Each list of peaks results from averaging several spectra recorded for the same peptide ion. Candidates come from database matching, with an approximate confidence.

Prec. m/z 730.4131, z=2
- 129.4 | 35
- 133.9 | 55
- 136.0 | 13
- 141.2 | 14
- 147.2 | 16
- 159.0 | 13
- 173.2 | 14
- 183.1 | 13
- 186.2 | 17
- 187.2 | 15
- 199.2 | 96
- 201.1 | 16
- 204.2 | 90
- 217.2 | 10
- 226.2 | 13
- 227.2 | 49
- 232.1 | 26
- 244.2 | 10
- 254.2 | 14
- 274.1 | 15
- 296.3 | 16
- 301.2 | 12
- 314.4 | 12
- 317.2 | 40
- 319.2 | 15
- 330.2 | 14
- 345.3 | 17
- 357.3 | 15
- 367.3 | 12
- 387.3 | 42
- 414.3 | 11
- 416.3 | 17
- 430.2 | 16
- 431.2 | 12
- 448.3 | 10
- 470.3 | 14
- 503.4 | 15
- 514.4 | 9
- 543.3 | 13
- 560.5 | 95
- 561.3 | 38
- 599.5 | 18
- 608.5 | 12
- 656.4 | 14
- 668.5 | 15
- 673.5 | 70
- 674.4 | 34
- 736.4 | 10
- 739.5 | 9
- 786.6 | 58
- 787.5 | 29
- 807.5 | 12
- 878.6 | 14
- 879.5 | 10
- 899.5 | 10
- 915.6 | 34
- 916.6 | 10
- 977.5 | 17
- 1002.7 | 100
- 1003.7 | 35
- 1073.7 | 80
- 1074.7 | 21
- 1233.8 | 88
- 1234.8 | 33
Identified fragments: {"y1": 147.2, "y2": 204.2, "y3": 317.2, "y4": 416.3, "y5": 503.4, "y6": 560.5, "y7": 673.5, "y8": 786.6, "y9": 915.6, "y10": 1002.7, "y11": 1073.7, "y12": 1233.8, "b2": 227.2, "b3": 387.3, "y2-H2O": 186.2, "b6-H2O": 656.4, "a2": 199.2, "y6 13C": 561.3, "y9 13C": 916.6, "y10 13C": 1003.7, "y11 13C": 1074.7, "y12 13C": 1234.8}
Likeliest peptide: ILC(+57.02)ASELIGSVIGK
Posterior probability: 99%
Next best: n/a
Formula: C64H114N16O20S
Calculated mass: 1458.8116 Da
Explained intensity: 61%
Bonds covered: 12 of 13
Residues the ladder does not order: none

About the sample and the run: Sampled organism(s): Zea mays. Fragmented by HCD. Fragments were measured at unit resolution, so match them within 0.5 m/z.